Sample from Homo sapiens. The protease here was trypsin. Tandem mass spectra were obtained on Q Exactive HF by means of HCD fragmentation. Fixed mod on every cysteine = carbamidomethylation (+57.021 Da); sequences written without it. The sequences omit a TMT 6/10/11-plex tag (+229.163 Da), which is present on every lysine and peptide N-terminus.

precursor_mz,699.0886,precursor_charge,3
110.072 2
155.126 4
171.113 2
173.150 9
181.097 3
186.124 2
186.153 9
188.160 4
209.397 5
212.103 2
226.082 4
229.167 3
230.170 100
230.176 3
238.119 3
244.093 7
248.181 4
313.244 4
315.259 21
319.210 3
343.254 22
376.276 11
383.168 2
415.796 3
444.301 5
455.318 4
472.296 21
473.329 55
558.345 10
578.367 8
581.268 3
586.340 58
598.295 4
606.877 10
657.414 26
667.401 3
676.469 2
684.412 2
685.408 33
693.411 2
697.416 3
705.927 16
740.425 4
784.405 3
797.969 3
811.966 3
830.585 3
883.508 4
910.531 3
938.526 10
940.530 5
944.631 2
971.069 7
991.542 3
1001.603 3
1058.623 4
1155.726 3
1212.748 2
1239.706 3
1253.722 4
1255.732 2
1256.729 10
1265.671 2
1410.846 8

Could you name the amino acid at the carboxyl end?
K = lysine.

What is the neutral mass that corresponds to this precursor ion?
It comes to 2094.244 Da, via (m/z − 1.00728) × 3.

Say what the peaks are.
230.170 = tag ion; 586.340 = b3+; 473.329 = y2+; 685.408 = b4+; 657.414 = a4+; 343.254 = b1+; 315.259 = a1+; 472.296 = b2+; 705.927 = y9++; 376.276 = y1+; 558.345 = a3+; 606.877 = y7++; 1410.846 = y9+; 578.367 = y6++; 244.093 = internal-EN; 444.301 = a2+; 940.530 = b7+; 883.508 = b6+; 226.082 = internal-EN-H2O; 455.318 = y2-H2O+; 415.796 = y3++; 830.585 = y3+; 1155.726 = y6+; 581.268 = internal-PTGPNN; 667.401 = b4-H2O+; 811.966 = b11++; 697.416 = y9-NH3++; 693.411 = p-NH3+++; 944.631 = y4+; 1265.671 = b10+; 383.168 = internal-GPNN; 1212.748 = y7+; 212.103 = internal-PN

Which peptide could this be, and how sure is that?
#1 IENVPTGPNNKPK | 99%